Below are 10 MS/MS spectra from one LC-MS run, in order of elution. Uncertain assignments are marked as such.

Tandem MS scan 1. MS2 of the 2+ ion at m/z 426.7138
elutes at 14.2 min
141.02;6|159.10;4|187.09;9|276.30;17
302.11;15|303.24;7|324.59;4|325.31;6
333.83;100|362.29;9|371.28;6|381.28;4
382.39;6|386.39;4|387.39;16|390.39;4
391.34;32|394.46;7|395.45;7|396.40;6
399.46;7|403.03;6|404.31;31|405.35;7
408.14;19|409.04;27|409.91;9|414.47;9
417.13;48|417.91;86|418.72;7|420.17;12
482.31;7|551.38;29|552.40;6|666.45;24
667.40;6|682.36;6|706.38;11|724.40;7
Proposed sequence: ADDFTRK (95%)
Explained peaks:
y(5)++: 333.83
parent-H2O++: 417.91
y(6)++: 391.34
y(3): 404.31
y(4): 551.38
y(5): 666.45
y(4)++: 276.30
b(3): 302.11
b(6): 706.38
b(2): 187.09
y(2): 303.24
y(3) M+1: 405.35
y(5) M+1: 667.40
y(4) M+1: 552.40
a(2): 159.10
y(3)-H2O: 386.39

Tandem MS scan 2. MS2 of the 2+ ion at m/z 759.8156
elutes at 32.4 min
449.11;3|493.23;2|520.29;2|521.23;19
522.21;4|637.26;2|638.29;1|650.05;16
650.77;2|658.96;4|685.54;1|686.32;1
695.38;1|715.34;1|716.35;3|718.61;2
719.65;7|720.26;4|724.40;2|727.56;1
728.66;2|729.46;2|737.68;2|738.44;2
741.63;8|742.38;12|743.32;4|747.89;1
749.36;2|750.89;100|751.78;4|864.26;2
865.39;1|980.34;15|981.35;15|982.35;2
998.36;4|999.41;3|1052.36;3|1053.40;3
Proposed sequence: no reliable match

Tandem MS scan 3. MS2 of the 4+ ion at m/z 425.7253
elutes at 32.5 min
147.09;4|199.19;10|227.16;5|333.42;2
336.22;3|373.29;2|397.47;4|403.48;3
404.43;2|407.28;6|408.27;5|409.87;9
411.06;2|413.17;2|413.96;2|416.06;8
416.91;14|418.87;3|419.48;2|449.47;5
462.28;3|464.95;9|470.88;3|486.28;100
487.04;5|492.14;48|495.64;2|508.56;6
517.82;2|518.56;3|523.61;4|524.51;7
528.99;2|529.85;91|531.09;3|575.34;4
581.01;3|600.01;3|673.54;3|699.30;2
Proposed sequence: no reliable match

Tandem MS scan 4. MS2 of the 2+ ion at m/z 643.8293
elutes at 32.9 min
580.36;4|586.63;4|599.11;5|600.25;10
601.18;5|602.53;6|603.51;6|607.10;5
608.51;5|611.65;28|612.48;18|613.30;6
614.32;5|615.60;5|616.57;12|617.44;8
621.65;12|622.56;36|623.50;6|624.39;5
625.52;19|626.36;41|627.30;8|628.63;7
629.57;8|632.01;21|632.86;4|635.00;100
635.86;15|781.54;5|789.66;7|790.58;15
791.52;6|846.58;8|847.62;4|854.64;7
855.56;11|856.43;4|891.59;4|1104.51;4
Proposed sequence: unidentified

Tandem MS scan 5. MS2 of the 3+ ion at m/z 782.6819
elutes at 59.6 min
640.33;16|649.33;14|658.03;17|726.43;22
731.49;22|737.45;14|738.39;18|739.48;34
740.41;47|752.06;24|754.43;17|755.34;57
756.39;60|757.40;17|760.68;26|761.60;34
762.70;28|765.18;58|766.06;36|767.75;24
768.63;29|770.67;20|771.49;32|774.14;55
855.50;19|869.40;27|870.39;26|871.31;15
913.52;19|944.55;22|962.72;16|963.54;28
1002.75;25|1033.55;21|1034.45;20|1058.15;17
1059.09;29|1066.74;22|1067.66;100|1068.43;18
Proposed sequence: unassigned

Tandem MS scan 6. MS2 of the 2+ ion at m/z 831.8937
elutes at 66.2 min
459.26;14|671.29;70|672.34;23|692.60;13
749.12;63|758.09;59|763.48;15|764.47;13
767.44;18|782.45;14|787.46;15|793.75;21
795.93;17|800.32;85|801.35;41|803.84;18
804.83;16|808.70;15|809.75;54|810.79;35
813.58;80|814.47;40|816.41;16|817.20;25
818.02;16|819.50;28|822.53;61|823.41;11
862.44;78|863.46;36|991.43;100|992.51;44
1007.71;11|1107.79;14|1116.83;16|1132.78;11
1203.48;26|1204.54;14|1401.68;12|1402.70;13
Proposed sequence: unknown

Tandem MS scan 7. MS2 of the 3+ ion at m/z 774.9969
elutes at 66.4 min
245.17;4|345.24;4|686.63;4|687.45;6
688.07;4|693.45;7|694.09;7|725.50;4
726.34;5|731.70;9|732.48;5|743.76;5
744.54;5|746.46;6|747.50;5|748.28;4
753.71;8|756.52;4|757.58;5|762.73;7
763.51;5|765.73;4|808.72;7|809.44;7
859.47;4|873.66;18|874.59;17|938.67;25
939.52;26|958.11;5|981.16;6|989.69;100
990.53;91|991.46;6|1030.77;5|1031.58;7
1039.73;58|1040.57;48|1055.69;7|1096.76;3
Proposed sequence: unidentified

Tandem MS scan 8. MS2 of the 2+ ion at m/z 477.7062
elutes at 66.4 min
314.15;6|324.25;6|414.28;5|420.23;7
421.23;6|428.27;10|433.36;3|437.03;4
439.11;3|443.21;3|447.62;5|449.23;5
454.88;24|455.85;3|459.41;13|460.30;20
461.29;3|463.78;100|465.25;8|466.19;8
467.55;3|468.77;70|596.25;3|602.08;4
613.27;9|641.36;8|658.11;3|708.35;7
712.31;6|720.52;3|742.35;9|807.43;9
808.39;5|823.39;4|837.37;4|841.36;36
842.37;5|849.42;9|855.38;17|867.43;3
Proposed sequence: no peptide assigned

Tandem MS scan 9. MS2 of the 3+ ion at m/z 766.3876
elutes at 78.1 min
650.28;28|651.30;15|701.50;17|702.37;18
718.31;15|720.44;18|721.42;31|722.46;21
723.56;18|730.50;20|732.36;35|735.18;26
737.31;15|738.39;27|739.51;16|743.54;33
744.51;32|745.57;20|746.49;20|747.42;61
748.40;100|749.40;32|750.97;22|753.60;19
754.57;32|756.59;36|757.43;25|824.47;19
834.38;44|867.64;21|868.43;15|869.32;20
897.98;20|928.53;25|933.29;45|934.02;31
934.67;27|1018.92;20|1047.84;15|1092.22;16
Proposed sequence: FNNLM[Oxidation]KDVEENLAIFELNK (35%)
Explained peaks:
y(7): 834.38
b(12)++: 732.36
y(5): 650.28
b(15)++: 897.98
b(17)++ or y(17)++: 1018.92
b(14)++: 824.47
y(5) M+1: 651.30

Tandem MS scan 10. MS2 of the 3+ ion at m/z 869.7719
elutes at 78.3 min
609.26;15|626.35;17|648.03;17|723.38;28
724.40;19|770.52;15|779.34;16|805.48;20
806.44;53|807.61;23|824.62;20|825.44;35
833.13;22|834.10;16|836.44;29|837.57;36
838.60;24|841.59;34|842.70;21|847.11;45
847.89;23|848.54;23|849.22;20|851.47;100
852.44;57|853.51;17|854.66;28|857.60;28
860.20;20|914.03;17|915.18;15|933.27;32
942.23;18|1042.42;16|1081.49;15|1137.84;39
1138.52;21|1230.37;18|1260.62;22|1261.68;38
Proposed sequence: no confident match

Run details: Source species: Clostridioides difficile 630. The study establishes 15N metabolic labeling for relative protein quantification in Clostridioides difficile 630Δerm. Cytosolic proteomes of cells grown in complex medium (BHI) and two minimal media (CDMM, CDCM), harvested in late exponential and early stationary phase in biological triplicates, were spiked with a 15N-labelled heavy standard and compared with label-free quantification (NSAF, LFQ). Cleavage enzyme: trypsin. Setup: LTQ Orbitrap Velos, CID. The fragment scans are low resolution (about ±0.5 m/z).